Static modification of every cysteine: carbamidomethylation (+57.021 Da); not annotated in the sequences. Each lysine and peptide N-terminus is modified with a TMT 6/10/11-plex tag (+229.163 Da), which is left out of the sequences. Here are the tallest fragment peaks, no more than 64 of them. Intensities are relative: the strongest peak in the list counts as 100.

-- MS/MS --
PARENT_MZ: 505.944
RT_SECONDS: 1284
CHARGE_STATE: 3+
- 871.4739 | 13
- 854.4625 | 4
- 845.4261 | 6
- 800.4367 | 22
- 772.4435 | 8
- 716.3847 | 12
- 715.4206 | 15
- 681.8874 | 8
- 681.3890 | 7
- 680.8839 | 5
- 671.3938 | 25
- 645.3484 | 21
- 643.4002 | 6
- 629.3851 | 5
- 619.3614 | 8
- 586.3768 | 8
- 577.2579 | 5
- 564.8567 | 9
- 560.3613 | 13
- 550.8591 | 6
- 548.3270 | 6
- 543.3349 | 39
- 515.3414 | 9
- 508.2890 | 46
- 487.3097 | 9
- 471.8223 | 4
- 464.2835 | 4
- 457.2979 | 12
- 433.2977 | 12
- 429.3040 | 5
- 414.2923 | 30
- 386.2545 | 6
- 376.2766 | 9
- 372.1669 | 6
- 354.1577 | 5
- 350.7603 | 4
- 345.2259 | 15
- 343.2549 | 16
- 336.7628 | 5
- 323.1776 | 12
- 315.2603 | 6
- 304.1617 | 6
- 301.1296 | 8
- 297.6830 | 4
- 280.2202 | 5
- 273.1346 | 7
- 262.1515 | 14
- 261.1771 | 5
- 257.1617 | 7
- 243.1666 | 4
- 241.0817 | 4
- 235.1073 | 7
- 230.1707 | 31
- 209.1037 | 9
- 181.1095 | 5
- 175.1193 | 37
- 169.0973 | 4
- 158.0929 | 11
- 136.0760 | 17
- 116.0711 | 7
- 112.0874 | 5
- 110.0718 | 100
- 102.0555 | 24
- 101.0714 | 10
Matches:
1. LAEQEAHYAVR 99%
Mods: only the fixed ones; Formula: C64[13C]4H107N18[15N]O20; Share of listed intensity explained: 71%; Bonds covered: 9 of 10; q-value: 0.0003; Stretches of unproven order: A9-V10
Peak assignments:
imm. H 110.0718
y4 508.2890
b3 543.3349
y1 175.1193
intact tag 230.1707
b2 414.2923
b4 671.3938
imm. E 102.0555
b5 800.4367
y5 645.3484
imm. Y 136.0760
b1 343.2549
y3 345.2259
b6 871.4739
y6 716.3847
y5^2+ 323.1776
y1-17 158.0929
imm. Q 101.0714
a3 515.3414
int AH 209.1037
a5 772.4435
int HY 301.1296
y2-17 257.1617
int YA 235.1073
int HY-28 273.1346
y7 845.4261
a4 643.4002
int AHY 372.1669
a1 315.2603
imm. R-17 112.0874
int AH-28 181.1095

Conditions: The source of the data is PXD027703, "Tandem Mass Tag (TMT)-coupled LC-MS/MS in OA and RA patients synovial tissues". The specimen is from Homo sapiens. Sample conditions: run type: fraction series; material: synovial tissue; mixed groups: rheumatoid arthritis pools and osteoarthritis pools; extract: high pH reversed-phase peptide fraction. For digestion, trypsin was used. The measurements used Q Exactive as the mass spectrometer and HCD for fragmentation.